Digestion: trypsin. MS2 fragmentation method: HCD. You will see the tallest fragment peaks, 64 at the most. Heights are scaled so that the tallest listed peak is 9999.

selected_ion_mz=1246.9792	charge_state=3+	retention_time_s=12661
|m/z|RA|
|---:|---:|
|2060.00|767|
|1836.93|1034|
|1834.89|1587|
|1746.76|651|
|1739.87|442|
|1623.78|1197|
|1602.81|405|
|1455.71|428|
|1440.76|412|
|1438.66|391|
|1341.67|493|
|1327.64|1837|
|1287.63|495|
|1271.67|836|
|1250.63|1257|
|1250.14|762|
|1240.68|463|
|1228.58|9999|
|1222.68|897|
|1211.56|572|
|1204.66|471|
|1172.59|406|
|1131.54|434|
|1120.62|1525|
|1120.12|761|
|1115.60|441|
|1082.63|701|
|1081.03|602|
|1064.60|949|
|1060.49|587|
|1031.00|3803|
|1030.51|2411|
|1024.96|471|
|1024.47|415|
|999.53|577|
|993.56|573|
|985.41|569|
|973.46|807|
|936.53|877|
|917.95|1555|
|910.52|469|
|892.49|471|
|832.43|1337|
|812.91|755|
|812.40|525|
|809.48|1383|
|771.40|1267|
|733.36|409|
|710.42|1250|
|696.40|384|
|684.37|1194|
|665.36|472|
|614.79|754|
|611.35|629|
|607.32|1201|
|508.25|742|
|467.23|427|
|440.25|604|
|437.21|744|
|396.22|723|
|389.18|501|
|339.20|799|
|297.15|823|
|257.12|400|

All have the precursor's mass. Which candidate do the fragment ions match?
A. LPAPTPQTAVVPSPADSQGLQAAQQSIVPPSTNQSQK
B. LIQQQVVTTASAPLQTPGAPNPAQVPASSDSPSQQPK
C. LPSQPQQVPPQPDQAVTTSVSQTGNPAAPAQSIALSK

Candidate B. Ion types: b and y; matched: 1 for A, 22 for B and 0 for C.

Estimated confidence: 99%
Fragment ions: 257.12 -> QQ internal; 297.15 -> PAQ internal; 339.20 -> PLQ internal; 396.22 -> PAQV internal; 437.21 -> PGAPN internal; 440.25 -> PLQT internal; 508.25 -> PNPAQ internal; 607.32 -> PNPAQV internal; 611.35 -> b5; 614.79 -> y12 2+; 684.37 -> y6; 710.42 -> b6; 771.40 -> y7; 809.48 -> b7; 812.40 -> y16 2+; 910.52 -> b8; 917.95 -> y18 2+; 973.46 -> y9; 993.56 -> b9-H2O; 1030.51 -> y21 2+; 1031.00 -> y21 2+ iso1; 1060.49 -> y10; 1064.60 -> b10-H2O; 1081.03 -> y22 2+; 1082.63 -> b10; 1131.54 -> y11; 1211.56 -> y12-NH3; 1222.68 -> b12-H2O; 1228.58 -> y12; 1240.68 -> b12; 1327.64 -> y13; 1455.71 -> y14; 1623.78 -> y16; 1834.89 -> y18; 2060.00 -> y21